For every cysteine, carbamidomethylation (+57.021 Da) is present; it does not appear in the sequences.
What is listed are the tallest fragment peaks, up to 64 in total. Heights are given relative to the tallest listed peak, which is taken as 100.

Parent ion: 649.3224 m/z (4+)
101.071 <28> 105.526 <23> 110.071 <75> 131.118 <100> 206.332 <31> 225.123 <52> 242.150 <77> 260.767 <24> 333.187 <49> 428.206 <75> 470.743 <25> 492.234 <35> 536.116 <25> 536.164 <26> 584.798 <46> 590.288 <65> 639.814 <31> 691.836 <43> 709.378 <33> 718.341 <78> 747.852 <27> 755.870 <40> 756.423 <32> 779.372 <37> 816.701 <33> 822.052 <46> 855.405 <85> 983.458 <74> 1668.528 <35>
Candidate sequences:
  LQQDRLNSEQSQALQHQQETGR, 0.90
Mods: none; Theoretical neutral mass: 2593.2593 Da; Precursor mass error: +0.5 ppm; Share of listed intensity explained: 60%; Backbone bonds with an ion: 8 of 21; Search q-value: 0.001; Measured neutral mass: 2593.260 Da; Order not shown by the fragments: L1-Q2, Q3-E9, S11-L14, Q18-E19, T20-R22
Interpreted peaks:
ion	m/z
y7	855.405
y6	718.341
b2	242.150
y7 2+	428.206
imm(H)	110.071
y8	983.458
y5	590.288
b2-NH3	225.123
y3	333.187
y12 2+	691.836
y13 2+	755.870
y8 2+	492.234
y11-NH3 2+	639.814
imm(Q)	101.071

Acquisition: Digestion was done with trypsin. Spectra were acquired by HCD fragmentation; the instrument was Q Exactive.